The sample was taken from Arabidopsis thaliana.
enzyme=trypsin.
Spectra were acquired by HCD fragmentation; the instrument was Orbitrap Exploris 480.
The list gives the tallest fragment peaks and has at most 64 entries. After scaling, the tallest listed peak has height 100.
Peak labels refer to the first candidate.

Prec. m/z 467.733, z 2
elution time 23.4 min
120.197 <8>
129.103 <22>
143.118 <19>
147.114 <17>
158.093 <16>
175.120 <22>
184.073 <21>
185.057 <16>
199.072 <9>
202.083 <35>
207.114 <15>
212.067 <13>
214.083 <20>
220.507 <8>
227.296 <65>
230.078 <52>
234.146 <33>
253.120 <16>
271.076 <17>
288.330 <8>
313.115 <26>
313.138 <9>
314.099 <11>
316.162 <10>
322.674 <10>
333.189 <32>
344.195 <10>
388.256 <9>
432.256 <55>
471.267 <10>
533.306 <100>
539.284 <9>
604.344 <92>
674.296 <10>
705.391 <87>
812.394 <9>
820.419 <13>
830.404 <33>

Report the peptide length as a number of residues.
Number of residues: 9.

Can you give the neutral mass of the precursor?
The m/z less the proton mass (1.00728), all multiplied by 2, is 933.451 Da.

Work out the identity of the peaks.
ion	m/z
y_1 +R	175.12
y_3 +SA	333.19
y_4 +V	432.26
y_5 +T	533.31
y_6 +A	604.34
y_7 +T	705.39
y_8 +D	820.42
b_2 +ND	230.08
y_1-17	158.09
y_3-17	316.16
y_7-18^2	344.20
b_2-18	212.07
b_3-18	313.12
b_3-17	314.10
a_2	202.08

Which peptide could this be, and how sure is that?
- NDTATVSAR 0.99

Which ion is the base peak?
The signal at m/z 533.306 is annotated y_5: the last 5 residues (TVSAR), charge 1+.

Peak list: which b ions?
b2.

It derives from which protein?
Putative ATP-dependent RNA helicase (At2g28600, Q8RWX0), residues 44 to 52; number of other genes with the same peptide: 1.